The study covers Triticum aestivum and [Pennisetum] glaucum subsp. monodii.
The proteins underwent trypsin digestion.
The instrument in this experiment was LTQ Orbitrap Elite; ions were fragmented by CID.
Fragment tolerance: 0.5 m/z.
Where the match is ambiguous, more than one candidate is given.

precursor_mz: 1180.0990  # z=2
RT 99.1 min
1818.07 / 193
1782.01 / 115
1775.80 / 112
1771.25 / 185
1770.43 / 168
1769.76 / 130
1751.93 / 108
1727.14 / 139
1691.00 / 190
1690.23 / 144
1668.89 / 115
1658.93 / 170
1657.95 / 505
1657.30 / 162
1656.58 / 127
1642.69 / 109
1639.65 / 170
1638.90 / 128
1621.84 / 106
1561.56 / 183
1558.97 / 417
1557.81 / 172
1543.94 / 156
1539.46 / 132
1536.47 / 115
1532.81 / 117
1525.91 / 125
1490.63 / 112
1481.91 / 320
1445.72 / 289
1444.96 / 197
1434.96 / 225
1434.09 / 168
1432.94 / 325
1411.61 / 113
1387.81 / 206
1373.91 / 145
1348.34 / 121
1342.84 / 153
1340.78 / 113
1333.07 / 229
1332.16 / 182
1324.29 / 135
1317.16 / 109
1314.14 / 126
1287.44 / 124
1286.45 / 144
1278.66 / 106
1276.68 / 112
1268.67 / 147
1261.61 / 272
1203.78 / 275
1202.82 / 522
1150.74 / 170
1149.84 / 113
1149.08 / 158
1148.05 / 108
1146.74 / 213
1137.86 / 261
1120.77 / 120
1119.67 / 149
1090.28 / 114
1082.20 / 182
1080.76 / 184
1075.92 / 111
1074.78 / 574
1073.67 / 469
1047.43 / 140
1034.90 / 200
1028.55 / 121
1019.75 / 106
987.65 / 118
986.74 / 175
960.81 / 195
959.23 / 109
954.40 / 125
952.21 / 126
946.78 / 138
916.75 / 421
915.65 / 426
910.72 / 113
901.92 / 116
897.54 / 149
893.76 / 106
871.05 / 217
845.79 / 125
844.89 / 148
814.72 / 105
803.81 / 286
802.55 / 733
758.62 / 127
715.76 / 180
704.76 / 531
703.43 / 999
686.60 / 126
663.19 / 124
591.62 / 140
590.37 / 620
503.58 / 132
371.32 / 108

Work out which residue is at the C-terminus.
Residue: arginine (R).

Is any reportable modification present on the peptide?
Negative.

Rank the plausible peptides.
IAEDLQEQTEESALVISGITGR (99%)

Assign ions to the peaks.
y6	590.37
y7	703.43
y8	802.55
y9	915.65
y10	986.74
y11	1073.67
y12	1202.82
y14	1432.94
y17	1818.07
b9	1028.55
b14	1557.81
b11-18	1268.67
b15-18	1638.90
b16-18	1751.93
y10+i	987.65
y12+i	1203.78
y14+i	1434.09

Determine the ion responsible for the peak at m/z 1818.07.
m/z 1818.07: y17, the last 17 residues (QEQTEESALVISGITGR), charge 1+.